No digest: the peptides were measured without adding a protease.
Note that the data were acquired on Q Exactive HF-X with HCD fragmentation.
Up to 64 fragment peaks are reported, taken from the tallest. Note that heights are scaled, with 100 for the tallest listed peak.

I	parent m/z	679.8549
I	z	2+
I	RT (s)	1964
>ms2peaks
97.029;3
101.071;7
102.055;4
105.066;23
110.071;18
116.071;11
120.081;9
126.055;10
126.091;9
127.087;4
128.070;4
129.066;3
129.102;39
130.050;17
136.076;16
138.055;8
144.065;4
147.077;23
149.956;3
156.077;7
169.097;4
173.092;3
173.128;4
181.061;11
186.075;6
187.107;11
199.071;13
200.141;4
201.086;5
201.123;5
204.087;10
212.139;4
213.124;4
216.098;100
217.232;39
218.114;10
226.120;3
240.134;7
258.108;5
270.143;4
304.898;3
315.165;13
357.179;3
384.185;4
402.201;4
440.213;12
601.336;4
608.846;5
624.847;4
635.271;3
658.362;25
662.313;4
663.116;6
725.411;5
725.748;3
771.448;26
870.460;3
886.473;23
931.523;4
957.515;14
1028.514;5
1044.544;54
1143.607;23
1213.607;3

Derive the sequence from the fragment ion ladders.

The precursor sits at m/z 679.8549 with charge 2+, so the neutral mass is 1357.695 Da.

y ions: C-terminus first, starting mass water plus a proton (19.018):
y1 147.077: +128.059 = Q
y2 218.114: +71.037 = A
y ion 601.336: +383.222 = residues left unassigned
y ion 658.362: +57.026 = G
y ion 771.448: +113.086 = L/I
y ion 886.473: +115.025 = D
y ion 957.515: +71.042 = A
y ion 1044.544: +87.029 = S
y ion 1143.607: +99.063 = V
Subtract the last y ion from the whole peptide (MH+): 215.10 = a gap that could be N + T, or Q + S

b series from the N-terminal end, starting value H+ (1.007):
b2 216.098: +215.091 = a gap that could be N + T, or Q + S
b3 315.165: +99.067 = V
b4 402.201: +87.036 = S
b ion 1028.514: +626.313 = residues left unassigned
Last b -> MH+ - H2O (whole peptide): 312.18 = residues left unassigned

b 1028.514 plus y 601.336 differs from the neutral mass plus two protons by 270.14 = a gap that could be N + R
b 1028.514 plus y 218.114 differs from the neutral mass plus two protons by 113.08 = L/I

These steps get as far as [gap 215.091]VSADLG[gap 270.14]LAQ, leaving the gaps open. Any L could be I.

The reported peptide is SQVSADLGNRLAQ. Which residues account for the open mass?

SQ accounts for the 215.091 gap (calc. 215.091).
NR accounts for the 270.14 gap (calc. 270.144).
The peptide's calculated mass is 1357.695 Da.

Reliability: firm
Explained peaks: [(101.071, "immonium Q"), (129.066, "y1-H2O"), (130.050, "y1-NH3"), (147.077, "y1"), (169.097, "int(VS-H2O)"), (187.107, "int(VS)"), (199.071, "b2-NH3"), (201.086, "y2-NH3"), (216.098, "b2"), (218.114, "y2"), (315.165, "b3"), (357.179, "int(ADLG)"), (384.185, "b4-H2O"), (402.201, "b4"), (601.336, "y5"), (658.362, "y6"), (771.448, "y7"), (886.473, "y8"), (957.515, "y9"), (1028.514, "b10"), (1044.544, "y10"), (1143.607, "y11")]